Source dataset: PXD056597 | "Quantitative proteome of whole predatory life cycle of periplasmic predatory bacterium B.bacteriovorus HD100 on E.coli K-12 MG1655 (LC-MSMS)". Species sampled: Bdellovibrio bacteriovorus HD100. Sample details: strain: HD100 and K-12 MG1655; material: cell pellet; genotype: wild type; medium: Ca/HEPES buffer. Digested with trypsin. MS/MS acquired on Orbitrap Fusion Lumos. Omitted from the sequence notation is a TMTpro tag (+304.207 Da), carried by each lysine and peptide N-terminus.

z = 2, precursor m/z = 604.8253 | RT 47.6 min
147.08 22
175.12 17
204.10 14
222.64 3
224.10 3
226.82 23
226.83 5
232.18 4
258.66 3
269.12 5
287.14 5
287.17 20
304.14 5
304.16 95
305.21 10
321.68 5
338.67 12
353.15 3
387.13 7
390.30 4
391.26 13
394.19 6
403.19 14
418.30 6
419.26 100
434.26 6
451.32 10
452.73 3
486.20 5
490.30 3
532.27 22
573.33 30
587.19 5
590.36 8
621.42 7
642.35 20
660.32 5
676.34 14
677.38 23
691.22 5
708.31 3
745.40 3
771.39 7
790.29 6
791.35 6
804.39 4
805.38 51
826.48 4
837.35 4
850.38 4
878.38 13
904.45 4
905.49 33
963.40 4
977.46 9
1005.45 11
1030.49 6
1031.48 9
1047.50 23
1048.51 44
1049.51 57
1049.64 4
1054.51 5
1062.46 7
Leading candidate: LSGDLDER, fairly high, 90%
Calculated mass: 1207.6369 Da
Precursor mass error: -0.7 ppm
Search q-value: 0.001
From protein: Uncharacterized protein (Bd0434, Q6MQN0)
Position in protein: 135-142
Measured neutral mass: 1207.636 Da
Residues whose order the peaks leave open: S2-D4, L5-D6
Annotated peaks: 175.12: y_1; 287.14: y_2-NH3; 304.16: y_2; 305.21: tag ion; 390.30: a_1; 418.30: b_1; 532.27: y_4; 677.38: b_4; 791.35: y_7; 905.49: b_6